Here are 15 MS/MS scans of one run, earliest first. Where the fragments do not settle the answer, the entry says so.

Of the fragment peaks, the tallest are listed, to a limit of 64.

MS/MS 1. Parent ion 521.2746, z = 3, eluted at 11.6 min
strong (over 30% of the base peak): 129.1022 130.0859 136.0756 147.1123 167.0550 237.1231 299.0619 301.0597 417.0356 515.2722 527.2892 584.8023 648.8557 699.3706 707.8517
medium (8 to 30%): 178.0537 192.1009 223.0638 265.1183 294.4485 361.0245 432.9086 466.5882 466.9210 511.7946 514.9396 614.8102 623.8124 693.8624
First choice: YTKDHTVRSTGPAK picked at isotope +1 (0.90)
Peak annotations: 129.1022 = y1-H2O | 130.0859 = y1-NH3 | 136.0756 = immonium Y | 147.1123 = y1 | 237.1231 = a2 | 265.1183 = b2 | 466.5882 = y13(3+) | 466.9210 = y13(3+)+i | 514.9396 = prec-H2O(3+) | 515.2722 = prec-NH3(3+) | 527.2892 = y10(2+) | 584.8023 = y11(2+) | 614.8102 = b11-H2O(2+) | 623.8124 = b11(2+) | 648.8557 = y12(2+) | 699.3706 = y13(2+) | 707.8517 = b13(2+)

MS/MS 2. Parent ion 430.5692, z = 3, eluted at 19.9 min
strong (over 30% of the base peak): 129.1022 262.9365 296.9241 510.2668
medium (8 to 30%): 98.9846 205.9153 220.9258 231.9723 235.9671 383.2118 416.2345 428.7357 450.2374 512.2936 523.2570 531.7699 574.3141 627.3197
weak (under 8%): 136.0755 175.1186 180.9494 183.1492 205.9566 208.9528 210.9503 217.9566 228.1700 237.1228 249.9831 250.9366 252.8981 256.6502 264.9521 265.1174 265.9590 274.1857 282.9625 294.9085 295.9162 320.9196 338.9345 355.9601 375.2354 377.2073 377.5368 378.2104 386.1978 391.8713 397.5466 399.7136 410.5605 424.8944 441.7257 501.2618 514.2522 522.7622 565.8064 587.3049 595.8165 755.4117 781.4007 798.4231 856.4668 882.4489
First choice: VKYTK[Carbamyl]DHTVR (0.45) or [Carbamyl]-VKYTKDHTVR (0.25) or VK[Carbamyl]YTKDHTVR (0.10) or anything else (0.20)
Peak annotations for the leading candidate: 136.0755 = immonium Y | 175.1186 = y1 | 228.1700 = b2 | 256.6502 = y4(2+) | 274.1857 = y2 | 375.2354 = y3 | 397.5466 = y9(3+) | 399.7136 = y6(2+) | 424.8944 = prec-NH3(3+) | 441.7257 = y7-NH3(2+) | 450.2374 = y7(2+) | 512.2936 = y4 | 522.7622 = y8-H2O(2+) | 523.2570 = y8-NH3(2+) | 531.7699 = y8(2+) | 587.3049 = y9-NH3(2+) | 595.8165 = y9(2+) | 627.3197 = y5 | 781.4007 = y6-NH3 | 798.4231 = y6 | 882.4489 = y7-NH3

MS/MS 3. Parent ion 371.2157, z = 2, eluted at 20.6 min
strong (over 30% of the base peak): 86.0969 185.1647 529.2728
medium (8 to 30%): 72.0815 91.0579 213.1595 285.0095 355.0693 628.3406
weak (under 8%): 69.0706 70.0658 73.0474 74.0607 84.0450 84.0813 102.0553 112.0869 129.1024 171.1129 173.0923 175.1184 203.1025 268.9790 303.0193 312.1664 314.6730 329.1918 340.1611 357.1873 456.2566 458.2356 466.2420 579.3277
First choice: IVAERPG (0.99)
Peak annotations: 70.0658 = immonium P | 72.0815 = immonium V | 84.0450 = immonium E-H2O | 86.0969 = immonium L/I | 102.0553 = immonium E | 112.0869 = immonium R-NH3 | 171.1129 = int VA | 173.0923 = y2 | 185.1647 = a2 | 213.1595 = b2 | 312.1664 = y3-NH3 | 314.6730 = y6(2+) | 329.1918 = y3 | 357.1873 = int AER | 456.2566 = int VAER | 458.2356 = y4 | 529.2728 = y5 | 628.3406 = y6

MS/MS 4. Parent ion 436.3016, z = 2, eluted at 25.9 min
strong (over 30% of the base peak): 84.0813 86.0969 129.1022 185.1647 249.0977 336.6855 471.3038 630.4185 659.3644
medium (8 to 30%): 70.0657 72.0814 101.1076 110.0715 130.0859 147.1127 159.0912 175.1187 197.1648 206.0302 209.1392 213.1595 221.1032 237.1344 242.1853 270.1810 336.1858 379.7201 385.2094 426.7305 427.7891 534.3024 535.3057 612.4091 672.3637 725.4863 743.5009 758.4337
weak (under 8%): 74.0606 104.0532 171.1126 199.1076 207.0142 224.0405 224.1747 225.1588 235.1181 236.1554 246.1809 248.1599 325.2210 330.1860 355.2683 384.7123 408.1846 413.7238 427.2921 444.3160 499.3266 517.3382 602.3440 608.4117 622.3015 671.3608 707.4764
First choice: KLLASLVK (0.75) or anything else (0.25)
Peak annotations: 72.0814 = immonium V | 84.0813 = immonium K-NH3 | 86.0969 = immonium L/I | 101.1076 = a1 | 129.1022 = y1-H2O | 130.0859 = y1-NH3 | 147.1127 = y1 | 224.1747 = b2-H2O | 225.1588 = b2-NH3 | 242.1853 = b2 | 246.1809 = y2 | 355.2683 = b3 | 427.2921 = prec-H2O(2+) | 427.7891 = prec-NH3(2+) | 499.3266 = y5-H2O | 517.3382 = y5 | 608.4117 = b6-H2O | 612.4091 = y6-H2O | 630.4185 = y6 | 707.4764 = b7-H2O | 725.4863 = b7 | 743.5009 = y7

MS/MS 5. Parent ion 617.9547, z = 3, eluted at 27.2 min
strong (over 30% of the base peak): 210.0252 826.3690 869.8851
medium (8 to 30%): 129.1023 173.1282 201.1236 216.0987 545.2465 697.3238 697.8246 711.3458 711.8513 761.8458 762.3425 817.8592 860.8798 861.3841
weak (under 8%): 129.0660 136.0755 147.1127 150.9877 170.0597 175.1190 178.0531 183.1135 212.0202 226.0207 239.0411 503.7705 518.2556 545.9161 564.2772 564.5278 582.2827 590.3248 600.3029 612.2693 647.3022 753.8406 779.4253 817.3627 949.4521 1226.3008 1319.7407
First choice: ISQETEQ[Deamidated]RC[Carbamidomethyl]ESLNTR (0.70) or ISQ[Deamidated]ETEQRC[Carbamidomethyl]ESLNTR (0.10) or anything else (0.20)
Peak annotations for the leading candidate: 173.1282 = a2 | 175.1190 = y1 | 183.1135 = b2-H2O | 201.1236 = b2 | 216.0987 = int SQ | 518.2556 = y8(2+) | 590.3248 = y5 | 612.2693 = prec-NH3(3+) | 647.3022 = y10(2+) | 697.8246 = y11(2+) | 753.8406 = y12-NH3(2+) | 762.3425 = y12(2+) | 817.3627 = b7 | 817.8592 = y13-NH3(2+) | 826.3690 = y13(2+) | 860.8798 = y14-H2O(2+) | 861.3841 = y7-H2O | 869.8851 = y14(2+)

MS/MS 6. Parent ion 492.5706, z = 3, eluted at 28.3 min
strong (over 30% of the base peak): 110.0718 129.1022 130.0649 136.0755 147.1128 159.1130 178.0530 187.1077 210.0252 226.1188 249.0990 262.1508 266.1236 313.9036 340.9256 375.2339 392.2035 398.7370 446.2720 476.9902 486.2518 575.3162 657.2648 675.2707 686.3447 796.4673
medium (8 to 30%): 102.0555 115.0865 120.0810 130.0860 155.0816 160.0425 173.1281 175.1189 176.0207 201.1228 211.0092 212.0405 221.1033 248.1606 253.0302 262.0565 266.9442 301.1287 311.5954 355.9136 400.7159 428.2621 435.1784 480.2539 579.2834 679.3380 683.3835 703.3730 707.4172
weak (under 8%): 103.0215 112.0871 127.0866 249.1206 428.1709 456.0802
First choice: YHETSGPQEALSR picked at isotope +1 (0.99)
Peak annotations: 102.0555 = immonium E | 110.0718 = immonium H | 112.0871 = immonium R-NH3 | 136.0755 = immonium Y | 175.1189 = y1 | 262.1508 = y2 | 301.1287 = b2 | 375.2339 = y3 | 392.2035 = y7-NH3(2+) | 400.7159 = y7(2+) | 428.2621 = y4-H2O | 446.2720 = y4 | 575.3162 = y5 | 657.2648 = b6-H2O | 675.2707 = b6 | 686.3447 = y6-NH3 | 703.3730 = y6

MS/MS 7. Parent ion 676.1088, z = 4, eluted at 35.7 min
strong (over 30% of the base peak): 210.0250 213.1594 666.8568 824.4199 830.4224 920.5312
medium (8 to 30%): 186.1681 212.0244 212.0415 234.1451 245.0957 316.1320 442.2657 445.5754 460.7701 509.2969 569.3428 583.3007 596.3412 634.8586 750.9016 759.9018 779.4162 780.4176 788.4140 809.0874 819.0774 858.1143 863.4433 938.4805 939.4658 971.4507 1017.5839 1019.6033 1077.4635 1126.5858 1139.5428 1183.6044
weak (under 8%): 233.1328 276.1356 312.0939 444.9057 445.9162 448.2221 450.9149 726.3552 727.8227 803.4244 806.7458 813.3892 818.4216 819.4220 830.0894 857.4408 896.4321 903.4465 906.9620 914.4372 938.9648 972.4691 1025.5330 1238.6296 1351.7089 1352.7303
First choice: IVAERPGTNSTGPAPM[Oxidation]APPRAP[Oxidation]GPLSK (0.25) or IVAERPGTNSTGPAP[Oxidation]M[Oxidation]APPRAPGPLSK (0.05) or anything else (0.70)
Peak annotations for the leading candidate: 213.1594 = b2 | 234.1451 = y2 | 245.0957 = int PM[Oxidation] | 316.1320 = int APM[Oxidation] | 450.9149 = y13(3+) | 460.7701 = y9-H2O(2+) | 509.2969 = y10-H2O(2+) | 569.3428 = b5 | 583.3007 = b12-H2O(2+) | 596.3412 = y6-H2O | 666.8568 = y13-H2O(2+) | 750.9016 = y15-H2O(2+) | 759.9018 = y15(2+) | 779.4162 = y16-H2O(2+) | 788.4140 = y16(2+) | 806.7458 = y24(3+) | 830.4224 = y25(3+) | 863.4433 = y26(3+) | 920.5312 = y9-H2O | 939.4658 = y19(2+) | 1017.5839 = y10-H2O | 1025.5330 = b10 | 1126.5858 = b11 | 1183.6044 = b12 | 1351.7089 = b14

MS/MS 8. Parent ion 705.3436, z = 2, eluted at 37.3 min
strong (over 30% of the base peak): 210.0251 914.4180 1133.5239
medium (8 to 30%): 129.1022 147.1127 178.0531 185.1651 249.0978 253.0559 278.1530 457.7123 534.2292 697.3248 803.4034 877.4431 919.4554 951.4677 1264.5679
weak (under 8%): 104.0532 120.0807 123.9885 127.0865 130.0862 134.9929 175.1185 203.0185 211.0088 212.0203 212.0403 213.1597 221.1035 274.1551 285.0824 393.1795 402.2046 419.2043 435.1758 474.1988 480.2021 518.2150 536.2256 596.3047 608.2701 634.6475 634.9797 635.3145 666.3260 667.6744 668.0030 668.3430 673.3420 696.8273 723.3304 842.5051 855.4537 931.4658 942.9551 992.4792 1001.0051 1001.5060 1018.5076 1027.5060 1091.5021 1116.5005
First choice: [Carbamyl]-KFGDP[Oxidation]VVQSDMK (0.30) or K[Carbamyl]FGDPVVQSDM[Oxidation]K (0.05) or anything else (0.65)
Peak annotations for the leading candidate: 104.0532 = immonium M | 120.0807 = immonium F | 129.1022 = y1-H2O | 130.0862 = y1-NH3 | 147.1127 = y1 | 278.1530 = y2 | 393.1795 = y3 | 474.1988 = b4-NH3 | 608.2701 = y5 | 696.8273 = prec-NH3(2+) | 697.3248 = prec-NH3(2+)+i | 919.4554 = y8 | 1091.5021 = y10

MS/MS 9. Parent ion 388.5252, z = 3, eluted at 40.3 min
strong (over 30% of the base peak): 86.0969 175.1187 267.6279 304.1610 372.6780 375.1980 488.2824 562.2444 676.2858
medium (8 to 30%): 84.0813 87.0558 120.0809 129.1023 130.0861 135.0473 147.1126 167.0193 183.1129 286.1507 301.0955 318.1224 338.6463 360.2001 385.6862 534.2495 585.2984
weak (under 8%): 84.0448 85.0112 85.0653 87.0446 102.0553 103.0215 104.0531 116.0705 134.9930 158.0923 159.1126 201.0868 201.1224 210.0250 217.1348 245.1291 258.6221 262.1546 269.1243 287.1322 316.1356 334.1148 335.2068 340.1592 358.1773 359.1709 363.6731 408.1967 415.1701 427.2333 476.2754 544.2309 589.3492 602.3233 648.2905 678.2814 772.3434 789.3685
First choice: C[Carbamidomethyl]R[Deamidated]PFNLAER (0.90)
Peak annotations: 84.0448 = immonium E-H2O | 86.0969 = immonium L/I | 87.0558 = immonium N | 102.0553 = immonium E | 120.0809 = immonium F | 158.0923 = y1-NH3 | 175.1187 = y1 | 201.0868 = int AE | 217.1348 = int PF-CO | 245.1291 = int PF | 286.1507 = y2-H2O | 287.1322 = y2-NH3 | 301.0955 = b2-NH3 | 304.1610 = y2 | 318.1224 = b2 | 338.6463 = b5(2+) | 359.1709 = int PFN | 375.1980 = y3 | 488.2824 = y4 | 534.2495 = a4 | 544.2309 = b4-H2O | 562.2444 = b4 | 585.2984 = y5-NH3 | 602.3233 = y5 | 648.2905 = a5 | 676.2858 = b5 | 772.3434 = b6-NH3 | 789.3685 = b6

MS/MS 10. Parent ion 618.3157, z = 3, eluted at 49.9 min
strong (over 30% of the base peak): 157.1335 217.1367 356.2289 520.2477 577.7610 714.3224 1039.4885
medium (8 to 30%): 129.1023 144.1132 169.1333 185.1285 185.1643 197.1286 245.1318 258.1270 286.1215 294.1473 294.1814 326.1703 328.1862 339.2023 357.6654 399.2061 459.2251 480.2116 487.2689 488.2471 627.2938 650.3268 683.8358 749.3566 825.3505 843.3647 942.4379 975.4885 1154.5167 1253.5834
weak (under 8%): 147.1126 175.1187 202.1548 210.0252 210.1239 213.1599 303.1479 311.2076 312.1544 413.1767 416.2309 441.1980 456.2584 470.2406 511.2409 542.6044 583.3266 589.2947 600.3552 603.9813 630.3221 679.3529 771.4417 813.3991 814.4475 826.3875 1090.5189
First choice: ALK[Carbamyl]MIVDPVEPHGEM[Oxidation]K (0.75) or [Carbamyl]-ALKMIVDPVEPHGEM[Oxidation]K (0.15)
Peak annotations for the leading candidate: 129.1023 = y1-H2O | 147.1126 = y1 | 157.1335 = a2 | 169.1333 = int PV-CO | 185.1285 = b2 | 185.1643 = int IV-CO | 197.1286 = int PV | 213.1599 = int IV | 217.1367 = int MI-CO | 245.1318 = int MI | 294.1473 = y2 | 303.1479 = int K[Carbamyl]M | 312.1544 = int VDP | 326.1703 = int PVE | 328.1862 = int IVD | 339.2023 = b3-NH3 | 356.2289 = b3 | 357.6654 = y6(2+) | 413.1767 = y7-H2O(2+) | 416.2309 = int LK[Carbamyl]M | 441.1980 = int DPVE | 456.2584 = b8(2+) | 459.2251 = int MIVD | 470.2406 = b4-NH3 | 480.2116 = y4 | 487.2689 = b4 | 488.2471 = y9-CH4SO(2+) | 511.2409 = y9-H2O(2+) | 520.2477 = y9(2+) | 577.7610 = y10(2+) | 583.3266 = b5-NH3 | 600.3552 = b5 | 627.2938 = y11(2+) | 650.3268 = y6-CH4SO | 683.8358 = y12(2+) | 714.3224 = y6 | 749.3566 = y13(2+) | 814.4475 = b7 | 825.3505 = y7-H2O | 826.3875 = y14-NH3(2+) | 843.3647 = y7 | 942.4379 = y8 | 975.4885 = y9-CH4SO | 1039.4885 = y9 | 1090.5189 = y10-CH4SO | 1154.5167 = y10 | 1253.5834 = y11

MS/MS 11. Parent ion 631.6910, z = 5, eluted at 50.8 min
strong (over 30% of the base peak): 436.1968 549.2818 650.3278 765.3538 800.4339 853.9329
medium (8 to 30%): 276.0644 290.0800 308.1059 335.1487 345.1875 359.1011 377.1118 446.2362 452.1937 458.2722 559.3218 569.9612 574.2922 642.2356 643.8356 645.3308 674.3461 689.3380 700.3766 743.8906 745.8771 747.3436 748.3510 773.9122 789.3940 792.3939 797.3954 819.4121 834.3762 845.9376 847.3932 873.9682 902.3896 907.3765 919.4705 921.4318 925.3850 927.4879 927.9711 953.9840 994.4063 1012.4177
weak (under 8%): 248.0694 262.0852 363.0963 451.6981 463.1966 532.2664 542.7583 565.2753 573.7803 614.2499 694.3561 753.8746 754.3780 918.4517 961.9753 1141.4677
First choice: TVYC[Carbamidomethyl]NVHKH[Oxidation]EPLVLFC[Carbamidomethyl]ESC[Carbamidomethyl]DTLTC[Carbamidomethyl]R (0.15) or TVYC[Carbamidomethyl]NVH[Oxidation]KHEPLVLFC[Carbamidomethyl]ESC[Carbamidomethyl]DTLTC[Carbamidomethyl]R (0.15) or TVYC[Carbamidomethyl]NVHKHEP[Oxidation]LVLFC[Carbamidomethyl]ESC[Carbamidomethyl]DTLTC[Carbamidomethyl]R (0.05) or anything else (0.65)
Peak annotations for the leading candidate: 248.0694 = int SC[Carbamidomethyl] | 262.0852 = int TC[Carbamidomethyl] | 276.0644 = int C[Carbamidomethyl]D | 290.0800 = int C[Carbamidomethyl]E | 308.1059 = int FC[Carbamidomethyl] | 335.1487 = y2 | 359.1011 = int C[Carbamidomethyl]ES-H2O | 363.0963 = int SC[Carbamidomethyl]D | 377.1118 = int C[Carbamidomethyl]ES | 436.1968 = y3 | 463.1966 = y7(2+) | 549.2818 = y4 | 650.3278 = y5 | 747.3436 = y6-H2O | 765.3538 = y6 | 797.3954 = b13(2+) | 853.9329 = b14(2+) | 907.3765 = y7-H2O | 925.3850 = y7 | 994.4063 = y8-H2O | 1012.4177 = y8 | 1141.4677 = y9

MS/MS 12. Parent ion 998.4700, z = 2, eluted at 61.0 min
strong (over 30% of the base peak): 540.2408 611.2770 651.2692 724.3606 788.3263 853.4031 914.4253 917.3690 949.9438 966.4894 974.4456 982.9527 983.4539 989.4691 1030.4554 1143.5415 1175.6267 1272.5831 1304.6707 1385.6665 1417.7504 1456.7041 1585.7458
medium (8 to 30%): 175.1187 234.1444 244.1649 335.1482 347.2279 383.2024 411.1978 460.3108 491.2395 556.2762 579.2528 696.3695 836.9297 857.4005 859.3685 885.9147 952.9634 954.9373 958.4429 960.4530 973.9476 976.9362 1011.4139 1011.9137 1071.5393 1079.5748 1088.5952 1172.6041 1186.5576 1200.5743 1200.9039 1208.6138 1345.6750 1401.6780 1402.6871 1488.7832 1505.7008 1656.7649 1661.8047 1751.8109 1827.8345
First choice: PAGGGAEALELLEHC[Carbamidomethyl]GVC[Carbamidomethyl]R (0.99)
Peak annotations: 175.1187 = y1 | 335.1482 = y2 | 383.2024 = a6 | 411.1978 = b6 | 491.2395 = y4 | 540.2408 = b7 | 611.2770 = b8 | 651.2692 = y5 | 696.3695 = a9 | 724.3606 = b9 | 788.3263 = y6 | 853.4031 = b10 | 857.4005 = y15(2+) | 885.9147 = y16(2+) | 914.4253 = y17(2+) | 917.3690 = y7 | 949.9438 = y18(2+) | 966.4894 = b11 | 989.4691 = prec-H2O(2+) | 1030.4554 = y8 | 1079.5748 = b12 | 1143.5415 = y9 | 1208.6138 = b13 | 1272.5831 = y10 | 1345.6750 = b14 | 1385.6665 = y11 | 1456.7041 = y12 | 1505.7008 = b15 | 1585.7458 = y13 | 1656.7649 = y14 | 1661.8047 = b17 | 1827.8345 = y17

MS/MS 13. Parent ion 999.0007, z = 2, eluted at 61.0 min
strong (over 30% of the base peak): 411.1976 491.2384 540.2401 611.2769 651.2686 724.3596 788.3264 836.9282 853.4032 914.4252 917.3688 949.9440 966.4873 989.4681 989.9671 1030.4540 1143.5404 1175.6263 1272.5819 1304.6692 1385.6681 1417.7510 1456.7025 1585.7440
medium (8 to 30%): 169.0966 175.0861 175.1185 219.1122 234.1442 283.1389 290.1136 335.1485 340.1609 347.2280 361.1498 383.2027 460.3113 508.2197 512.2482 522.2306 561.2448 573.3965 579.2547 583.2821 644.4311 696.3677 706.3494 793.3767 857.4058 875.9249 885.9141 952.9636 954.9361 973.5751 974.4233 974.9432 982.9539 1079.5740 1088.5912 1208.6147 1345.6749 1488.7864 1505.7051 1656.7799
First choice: GSHPEALEVHVDPVGPLDK picked at isotope +1 (0.45) or GGRPNELEPPM[Oxidation]PTWRSR picked at isotope +1 (0.10) or anything else (0.45)
Peak annotations for the leading candidate: 1175.6263 = y11 | 1304.6692 = y12 | 1417.7510 = y13 | 1488.7864 = y14

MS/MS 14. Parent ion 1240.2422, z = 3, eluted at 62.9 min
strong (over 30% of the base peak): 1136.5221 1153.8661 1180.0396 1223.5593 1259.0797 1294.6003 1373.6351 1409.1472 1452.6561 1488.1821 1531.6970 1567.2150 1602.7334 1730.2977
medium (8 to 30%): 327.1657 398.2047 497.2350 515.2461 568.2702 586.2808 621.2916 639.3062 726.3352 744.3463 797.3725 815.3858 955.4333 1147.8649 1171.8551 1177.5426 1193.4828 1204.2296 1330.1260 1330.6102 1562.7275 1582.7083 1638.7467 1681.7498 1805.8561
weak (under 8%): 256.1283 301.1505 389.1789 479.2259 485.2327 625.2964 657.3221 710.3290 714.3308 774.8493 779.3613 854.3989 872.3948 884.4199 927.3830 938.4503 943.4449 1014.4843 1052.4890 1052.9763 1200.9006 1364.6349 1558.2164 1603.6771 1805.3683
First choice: STAPSAAASASASAAASSPAGGGAEALELLEHC[Carbamidomethyl]GVC[Trioxidation]RER (0.75) or anything else (0.25)
Peak annotations: 256.1283 = int APS | 301.1505 = int SAAA | 327.1657 = int APSA | 398.2047 = int PSAAA | 485.2327 = int PSAAAS | 497.2350 = b6-H2O | 515.2461 = b6 | 568.2702 = b7-H2O | 586.2808 = b7 | 639.3062 = b8-H2O | 657.3221 = b8 | 710.3290 = y5 | 726.3352 = b9-H2O | 744.3463 = b9 | 774.8493 = y12(2+) | 797.3725 = b10-H2O | 815.3858 = b10 | 884.4199 = b11-H2O | 927.3830 = y7 | 955.4333 = b12-H2O | 1052.4890 = y19(2+) | 1136.5221 = y21(2+) | 1153.8661 = y36(3+) | 1177.5426 = y37(3+) | 1180.0396 = y22(2+) | 1193.4828 = y9 | 1223.5593 = y23(2+) | 1259.0797 = y24(2+) | 1294.6003 = y25(2+) | 1330.1260 = y26(2+) | 1364.6349 = y27-H2O(2+) | 1373.6351 = y27(2+) | 1409.1472 = y28(2+) | 1452.6561 = y29(2+) | 1488.1821 = y30(2+) | 1531.6970 = y31(2+) | 1558.2164 = y32-H2O(2+) | 1567.2150 = y32(2+) | 1602.7334 = y33(2+) | 1681.7498 = y35(2+) | 1730.2977 = y36(2+)

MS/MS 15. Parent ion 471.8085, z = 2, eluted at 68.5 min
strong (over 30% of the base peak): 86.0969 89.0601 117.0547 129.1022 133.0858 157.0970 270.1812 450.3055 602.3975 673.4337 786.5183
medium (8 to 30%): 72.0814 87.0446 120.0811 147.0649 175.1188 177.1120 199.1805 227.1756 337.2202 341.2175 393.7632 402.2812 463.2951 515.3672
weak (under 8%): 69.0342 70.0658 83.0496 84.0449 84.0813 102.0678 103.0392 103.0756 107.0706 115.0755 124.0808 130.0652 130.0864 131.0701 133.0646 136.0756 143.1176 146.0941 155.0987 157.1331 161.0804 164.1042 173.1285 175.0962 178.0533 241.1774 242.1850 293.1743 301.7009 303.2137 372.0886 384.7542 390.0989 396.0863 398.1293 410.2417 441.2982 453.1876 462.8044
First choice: [Carbamyl]-LLASLVKR (0.85) or anything else (0.15)
Peak annotations: 72.0814 = immonium V | 84.0813 = immonium K-NH3 | 86.0969 = immonium L/I | 129.1022 = a1 | 157.0970 = b1 | 175.1188 = y1 | 242.1850 = a2 | 270.1812 = b2 | 301.7009 = y5(2+) | 303.2137 = y2 | 337.2202 = y6(2+) | 341.2175 = b3 | 384.7542 = b7(2+) | 393.7632 = y7(2+) | 402.2812 = y3 | 410.2417 = b4-H2O | 462.8044 = prec-H2O(2+) | 463.2951 = prec-NH3(2+) | 515.3672 = y4 | 602.3975 = y5 | 673.4337 = y6 | 786.5183 = y7

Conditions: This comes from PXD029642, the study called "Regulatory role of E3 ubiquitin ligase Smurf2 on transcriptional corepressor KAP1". The sample analysed here came from Homo sapiens. The sample: strain: HEK293T; material: cells; genotype: FLAG-KAP1 overexpression. Protein cleavage by trypsin. Fragmentation by HCD; spectra measured on Q Exactive.